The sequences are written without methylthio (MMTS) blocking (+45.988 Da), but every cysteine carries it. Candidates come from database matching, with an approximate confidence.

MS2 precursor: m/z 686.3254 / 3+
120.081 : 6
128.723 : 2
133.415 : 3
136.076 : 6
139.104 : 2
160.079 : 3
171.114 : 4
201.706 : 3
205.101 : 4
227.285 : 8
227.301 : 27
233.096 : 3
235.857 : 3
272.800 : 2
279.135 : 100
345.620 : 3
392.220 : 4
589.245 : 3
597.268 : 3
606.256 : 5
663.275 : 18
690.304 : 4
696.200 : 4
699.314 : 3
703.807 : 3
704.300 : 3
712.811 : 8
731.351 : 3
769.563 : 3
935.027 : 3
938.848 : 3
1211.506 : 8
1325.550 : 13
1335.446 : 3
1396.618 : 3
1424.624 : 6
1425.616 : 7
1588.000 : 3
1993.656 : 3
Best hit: MTEVNRSDYDNVIGALPY, probability 0.90
Mods: none
Elemental formula: C89H137N23O31S
Bonds covered: 7 of 17
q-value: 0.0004
Species: Arabidopsis thaliana
Observed mass: 2055.954 Da
Peptide ends: one end was not made by the enzyme
Stretches of unproven order: M1-T2, E3-R6, S7-D10, I13-A15, P17-Y18
Assignments:
136.076  Y immonium
171.114  internal IG
205.101  a2
233.096  b2
279.135  y2
392.220  y3
606.256  b10++
663.275  b11++
703.807  b12-H2O++
704.300  b12-NH3++
712.811  b12++
731.351  b6
1211.506  b10
1325.550  b11
1396.618  a12
1424.624  b12
1425.616  b12 13C

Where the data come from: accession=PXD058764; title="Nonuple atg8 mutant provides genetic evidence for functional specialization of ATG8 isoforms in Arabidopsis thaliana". Material from Arabidopsis thaliana was analysed. Conditions of this sample: strain: Col-0; material: seedlings, 7-day-old; extract: streptavidin pull-down of biotinylated proteins, on-bead trypsin digest. enzyme=trypsin. Fragmentation by HCD; spectra measured on Orbitrap Exploris 480.